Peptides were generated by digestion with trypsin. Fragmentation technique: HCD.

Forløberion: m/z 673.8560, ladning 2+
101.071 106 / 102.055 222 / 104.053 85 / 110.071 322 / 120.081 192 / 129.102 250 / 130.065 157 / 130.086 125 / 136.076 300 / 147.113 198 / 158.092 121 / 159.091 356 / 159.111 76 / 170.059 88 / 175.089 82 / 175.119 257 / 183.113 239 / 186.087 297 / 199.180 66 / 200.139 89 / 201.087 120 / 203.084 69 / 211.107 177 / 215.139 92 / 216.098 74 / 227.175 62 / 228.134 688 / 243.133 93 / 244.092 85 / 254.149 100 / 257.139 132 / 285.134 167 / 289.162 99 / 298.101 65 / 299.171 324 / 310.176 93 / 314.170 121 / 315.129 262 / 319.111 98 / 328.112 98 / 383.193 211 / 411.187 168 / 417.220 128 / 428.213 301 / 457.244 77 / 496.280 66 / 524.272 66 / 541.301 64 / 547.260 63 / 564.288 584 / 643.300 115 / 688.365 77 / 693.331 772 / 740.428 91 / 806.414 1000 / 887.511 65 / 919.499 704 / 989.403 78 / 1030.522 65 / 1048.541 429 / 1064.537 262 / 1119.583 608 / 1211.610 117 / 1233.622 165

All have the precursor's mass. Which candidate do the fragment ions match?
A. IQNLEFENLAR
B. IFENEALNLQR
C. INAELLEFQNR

Candidate C: INAELLEFQNR.

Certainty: almost certain
Marked peaks: 175.119 y1, 289.162 y2, 417.220 y3, 564.288 y4, 693.331 y5, 806.414 y6, 919.499 y7, 1048.541 y8, 1119.583 y9, 1233.622 y10, 228.134 b2, 299.171 b3, 428.213 b4, 541.301 b5, 158.092 y1-NH3, 547.260 y4-NH3, 1030.522 y8-H2O, 211.107 b2-NH3, 411.187 b4-NH3, 524.272 b5-NH3, 200.139 a2, 186.087 internal NA, 199.180 internal LL-CO, 201.087 internal AE, 215.139 internal EL-CO, 227.175 internal LL, 243.133 internal EL, 314.170 internal AEL, 315.129 internal NAE, 101.071 imm(Q), 102.055 imm(E), 120.081 imm(F)